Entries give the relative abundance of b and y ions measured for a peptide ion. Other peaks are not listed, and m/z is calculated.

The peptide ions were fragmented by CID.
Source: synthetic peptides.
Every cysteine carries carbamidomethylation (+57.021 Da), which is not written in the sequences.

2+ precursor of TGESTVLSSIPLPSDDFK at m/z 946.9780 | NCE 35
(918.4567) 100 (y8);
(708.3199) 39 (y6);
(1205.6049) 18 (y11);
(1318.6890) 16 (y12);
(1031.5408) 14 (y9);
(709.3823) 13 (y13++);
(1118.5729) 12 (y10);
(1185.6361) 8 (b12);
(975.4993) 6 (b10);
(688.3512) 4 (b7);
(862.4153) 4 (b9);
(575.2672) 3 (b6);
(775.3832) 3 (b8);
(821.4039) 2 (y7);
(1417.7573) 2 (y13);
(1599.7748) 1 (b16)

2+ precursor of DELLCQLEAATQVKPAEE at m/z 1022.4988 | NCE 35
(1471.7097) 100 (b13);
(573.2878) 97 (y5);
(901.4625) 74 (y8);
(445.1929) 55 (y4);
(1143.5350) 51 (b10);
(1043.5367) 40 (y10);
(972.4996) 35 (y9);
(672.3563) 31 (y6);
(1172.5793) 30 (y11);
(1244.5828) 29 (b11);
(1072.4979) 26 (b9);
(800.4149) 25 (y7);
(1599.8047) 25 (b14);
(872.4182) 18 (b7);
(1372.6414) 18 (b12);
(948.9722) 16 (b17++);
(1001.4608) 16 (b8);
(1285.6635) 13 (y12);
(1573.7527) 12 (y14);
(1413.7220) 7 (y13);
(759.3342) 6 (b6);
(884.4509) 6 (b16++);
(358.1609) 5 (b3);
(471.2449) 5 (b4);
(787.3799) 4 (y14++);
(900.4641) 4 (y16++);
(631.2756) 3 (b5);
(843.9220) 2 (y15++);
(1767.8945) 2 (b16);
(848.9324) 1 (b15++)

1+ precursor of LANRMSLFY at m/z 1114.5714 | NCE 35
(933.4975) 100 (b8);
(455.2725) 32 (b4);
(786.4291) 30 (b7);
(816.4073) 15 (y6);
(673.3450) 11 (b6);
(586.3130) 10 (b5);
(930.4502) 10 (y7);
(1001.4873) 5 (y8)

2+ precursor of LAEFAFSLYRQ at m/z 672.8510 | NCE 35
(813.4254) 100 (y6);
(466.2408) 93 (y3);
(1198.6255) 79 (b10);
(579.3250) 58 (y4);
(599.8164) 48 (b10++);
(884.4625) 47 (y7);
(616.3090) 40 (y10++);
(666.3569) 38 (y5);
(532.2766) 33 (b5);
(879.4611) 31 (b8);
(303.1775) 29 (y2);
(1031.5309) 27 (y8);
(580.7904) 25 (y9++);
(1042.5244) 21 (b9);
(766.3770) 16 (b7);
(461.2395) 15 (b4);
(314.1711) 14 (b3);
(1160.5735) 11 (y9);
(679.3450) 7 (b6);
(516.2691) 4 (y8++);
(1231.6106) 3 (y10);
(333.6821) 2 (y5++);
(442.7349) 1 (y7++)

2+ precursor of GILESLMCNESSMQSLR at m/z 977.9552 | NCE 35
(1211.5143) 100 (y10);
(1342.5548) 82 (y11);
(1051.4836) 65 (y9);
(937.4407) 62 (y8);
(808.3982) 60 (y7);
(721.3661) 47 (y6);
(892.9024) 30 (y15++);
(1542.6709) 30 (y13);
(1234.5442) 26 (b11);
(634.3341) 25 (y5);
(1147.5122) 25 (b10);
(1580.6753) 23 (b14);
(503.2936) 22 (y4);
(613.3555) 21 (b6);
(744.3961) 21 (b7);
(904.4267) 20 (b8);
(375.2350) 19 (y3);
(1455.6389) 17 (y12);
(1780.7914) 17 (b16);
(836.3604) 16 (y14++);
(1452.6167) 13 (b13);
(1321.5763) 11 (b12);
(1018.4696) 7 (b9);
(1667.7074) 7 (b15);
(949.4445) 6 (y16++);
(500.2715) 5 (b5);
(671.7811) 5 (y11++);
(771.8391) 5 (y13++);
(1671.7135) 5 (y14);
(413.2395) 4 (b4);
(728.3231) 4 (y12++);
(288.2030) 2 (y2);
(469.2240) 2 (y8++);
(284.1969) 1 (b3)